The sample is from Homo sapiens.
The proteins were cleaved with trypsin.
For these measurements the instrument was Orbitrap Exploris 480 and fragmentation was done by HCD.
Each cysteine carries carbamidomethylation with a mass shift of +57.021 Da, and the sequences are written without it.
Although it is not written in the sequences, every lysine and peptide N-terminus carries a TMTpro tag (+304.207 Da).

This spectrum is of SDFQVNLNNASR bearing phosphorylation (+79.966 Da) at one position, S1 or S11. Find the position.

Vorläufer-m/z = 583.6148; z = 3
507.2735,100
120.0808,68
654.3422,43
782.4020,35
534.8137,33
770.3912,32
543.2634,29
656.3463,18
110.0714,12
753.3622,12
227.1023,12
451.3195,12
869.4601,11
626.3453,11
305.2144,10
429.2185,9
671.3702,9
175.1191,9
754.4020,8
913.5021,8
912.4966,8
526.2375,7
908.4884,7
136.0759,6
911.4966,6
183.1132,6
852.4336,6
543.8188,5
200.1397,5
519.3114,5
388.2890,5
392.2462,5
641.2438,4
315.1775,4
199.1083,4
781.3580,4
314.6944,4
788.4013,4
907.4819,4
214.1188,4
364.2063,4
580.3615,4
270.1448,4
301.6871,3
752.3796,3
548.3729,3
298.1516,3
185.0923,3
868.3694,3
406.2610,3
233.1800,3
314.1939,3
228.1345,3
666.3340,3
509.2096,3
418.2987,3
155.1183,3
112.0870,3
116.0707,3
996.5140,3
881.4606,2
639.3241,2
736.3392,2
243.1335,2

b2 at 507.2735, b3 at 654.3422 and b4 at 782.4020 will fit S11 but will not fit S1. The site turns out to be S11: SDFQVNLNNAS[Phospho]R.

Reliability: 0.99
Peak assignments: 175.1191 [y1], 641.2438 [y5], 868.3694 [y7], 392.2462 [b1], 507.2735 [b2], 654.3422 [b3], 782.4020 [b4], 315.1775 [y3-98], 429.2185 [y4-98], 543.2634 [y5-98], 656.3463 [y6-98], 770.3912 [y7-98], 869.4601 [y8-98], 626.3453 [a3], 754.4020 [a4], 200.1397 [internal QV-28], 214.1188 [internal VN], 228.1345 [internal QV], 112.0870 [imm R-17], 120.0808 [imm F], 305.2144 [intact tag]